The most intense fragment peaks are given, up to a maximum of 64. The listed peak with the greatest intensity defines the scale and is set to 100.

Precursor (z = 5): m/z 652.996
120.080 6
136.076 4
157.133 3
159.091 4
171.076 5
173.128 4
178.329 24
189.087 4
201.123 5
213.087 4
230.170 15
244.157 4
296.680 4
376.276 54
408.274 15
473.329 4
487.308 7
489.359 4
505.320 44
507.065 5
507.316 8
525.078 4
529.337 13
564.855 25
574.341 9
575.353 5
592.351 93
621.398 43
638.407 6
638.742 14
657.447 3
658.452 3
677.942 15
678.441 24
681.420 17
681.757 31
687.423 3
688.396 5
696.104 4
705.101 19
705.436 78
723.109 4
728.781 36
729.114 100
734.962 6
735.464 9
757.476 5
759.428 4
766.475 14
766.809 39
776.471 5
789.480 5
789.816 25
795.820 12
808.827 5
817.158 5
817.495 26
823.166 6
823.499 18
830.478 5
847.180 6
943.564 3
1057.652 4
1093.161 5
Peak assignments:
* 376.276 = y1 +K[TMT6plex]
* 505.320 = y2 +E
* 592.351 = y3 +S
* 296.680 = y3^2
* 705.436 = y4 +L
* 776.471 = y5 +A
* 408.274 = b3^2 +[TMT6plex]-LK[TMT6plex]D
* 529.337 = b5^2 +LE
* 564.855 = b6^2 +A
* 621.398 = b7^2 +L
* 677.942 = b8^2 +L
* 734.962 = b9^2 +N
* 638.407 = b11^3 +SK[TMT6plex]
* 681.420 = b12^3 +E
* 705.101 = b13^3 +A
* 728.781 = b14^3 +A
* 766.475 = b15^3 +L
* 487.308 = y2-H2O
* 244.157 = y2-H2O^2
* 574.341 = y3-H2O
* 687.423 = y4-H2O
* 171.076 = ST-H2O internal
* 173.128 = LS-CO internal
* 189.087 = ST internal
* 201.123 = LS internal
* 230.170 = whole tag
* 678.441 = b8^2 isotope
* 681.757 = b12^3 isotope
* 735.464 = b9^2 isotope
Suggested sequence: [TMT6plex]-LK[TMT6plex]DLEALLNSK[TMT6plex]EAALSTALSEK[TMT6plex] - firm, 99%
Modified residues: a TMT 6/10/11-plex tag on the N-terminus, a TMT 6/10/11-plex tag on K2, a TMT 6/10/11-plex tag on K11 and a TMT 6/10/11-plex tag on K22
Theoretical neutral mass: 3259.9414 Da
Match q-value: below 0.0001
Precursor neutral mass: 3259.944 Da
Order not fixed by the main ion series: L1-D3, L4-E5, S10-K11, S16-T17

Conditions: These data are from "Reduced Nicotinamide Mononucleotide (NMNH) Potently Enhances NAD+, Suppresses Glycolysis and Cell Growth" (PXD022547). Material from Homo sapiens was analysed. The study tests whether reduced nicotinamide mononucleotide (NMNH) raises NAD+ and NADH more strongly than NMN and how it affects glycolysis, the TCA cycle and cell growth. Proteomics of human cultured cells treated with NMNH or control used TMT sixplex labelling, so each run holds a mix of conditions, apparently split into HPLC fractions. Conditions of this sample: material: cultured cells. The enzyme used for digestion was trypsin. The peptide ions were fragmented by HCD; the mass spectrometer was Orbitrap Fusion Lumos.